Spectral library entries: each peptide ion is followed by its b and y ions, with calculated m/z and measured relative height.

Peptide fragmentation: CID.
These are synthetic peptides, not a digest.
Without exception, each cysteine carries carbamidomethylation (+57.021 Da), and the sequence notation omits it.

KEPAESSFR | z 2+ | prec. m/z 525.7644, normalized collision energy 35
m/z 213.621, rel 1, ann b4^2
m/z 258.145, rel 6, ann b2
m/z 397.196, rel 23, ann y7^2
m/z 409.219, rel 5, ann y3
m/z 426.235, rel 1, ann b4
m/z 461.717, rel 3, ann y8^2
m/z 496.251, rel 16, ann y4
m/z 555.277, rel 2, ann b5
m/z 625.294, rel 4, ann y5
m/z 696.331, rel 3, ann y6
m/z 793.384, rel 100, ann y7
m/z 922.427, rel 17, ann y8

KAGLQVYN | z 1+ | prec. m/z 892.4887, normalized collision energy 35
m/z 296.124, rel 2, ann y2
m/z 370.245, rel 7, ann b4
m/z 498.303, rel 15, ann b5
m/z 523.251, rel 4, ann y4
m/z 597.372, rel 54, ann b6
m/z 636.335, rel 2, ann y5
m/z 693.357, rel 6, ann y6
m/z 760.435, rel 100, ann b7
m/z 764.394, rel 11, ann y7

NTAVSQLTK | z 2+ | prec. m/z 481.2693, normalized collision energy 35
m/z 147.113, rel 9, ann y1
m/z 216.098, rel 65, ann b2
m/z 248.160, rel 4, ann y2
m/z 287.135, rel 30, ann b3
m/z 386.203, rel 35, ann b4
m/z 424.248, rel 9, ann y8^2
m/z 489.303, rel 9, ann y4
m/z 576.335, rel 65, ann y5
m/z 675.404, rel 83, ann y6
m/z 714.378, rel 4, ann b7
m/z 746.441, rel 100, ann y7
m/z 815.426, rel 26, ann b8

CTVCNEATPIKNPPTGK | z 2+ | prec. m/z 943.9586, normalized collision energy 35
m/z 305.182, rel 1, ann y3
m/z 361.154, rel 4, ann b3
m/z 402.235, rel 11, ann y4
m/z 476.285, rel 2, ann y9^2
m/z 499.287, rel 100, ann y5
m/z 521.185, rel 2, ann b4
m/z 613.330, rel 36, ann y6
m/z 626.848, rel 2, ann y12^2
m/z 635.228, rel 4, ann b5
m/z 683.870, rel 4, ann y13^2
m/z 741.425, rel 27, ann y7
m/z 743.345, rel 3, ann b13^2
m/z 764.270, rel 16, ann b6
m/z 813.419, rel 9, ann y15^2
m/z 835.307, rel 7, ann b7
m/z 842.395, rel 2, ann b15^2
m/z 854.509, rel 9, ann y8
m/z 863.943, rel 2, ann y16^2
m/z 870.906, rel 4, ann b16^2
m/z 951.562, rel 44, ann y9
m/z 1052.610, rel 34, ann y10
m/z 1123.647, rel 32, ann y11
m/z 1146.492, rel 11, ann b10
m/z 1252.690, rel 11, ann y12
m/z 1274.587, rel 9, ann b11
m/z 1366.733, rel 15, ann y13
m/z 1388.630, rel 52, ann b12
m/z 1485.682, rel 5, ann b13
m/z 1526.763, rel 7, ann y14
m/z 1625.832, rel 5, ann y15
m/z 1683.783, rel 3, ann b15

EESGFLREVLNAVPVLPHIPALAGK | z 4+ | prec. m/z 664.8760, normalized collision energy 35
m/z 259.092, rel 1, ann b2
m/z 404.920, rel 7, ann y12^3
m/z 437.943, rel 2, ann y13^3
m/z 452.274, rel 2, ann y9^2
m/z 499.636, rel 4, ann y15^3
m/z 508.816, rel 4, ann y10^2
m/z 524.259, rel 3, ann b9^2
m/z 537.331, rel 6, ann y16^3
m/z 556.345, rel 4, ann y6
m/z 558.350, rel 1, ann y11^2
m/z 580.801, rel 4, ann b10^2
m/z 606.877, rel 100, ann y12^2
m/z 613.368, rel 1, ann y18^3
m/z 637.822, rel 5, ann b11^2
m/z 656.411, rel 40, ann y13^2
m/z 673.341, rel 6, ann b12^2
m/z 691.930, rel 19, ann y14^2
m/z 703.096, rel 16, ann y20^3
m/z 722.875, rel 15, ann b13^2
m/z 748.951, rel 40, ann y15^2
m/z 752.119, rel 3, ann y21^3
m/z 771.402, rel 4, ann b14^2
m/z 800.137, rel 24, ann y23^3
m/z 805.493, rel 22, ann y16^2
m/z 806.488, rel 5, ann y8
m/z 903.541, rel 5, ann y9
m/z 1047.510, rel 1, ann b9
m/z 1212.746, rel 3, ann y12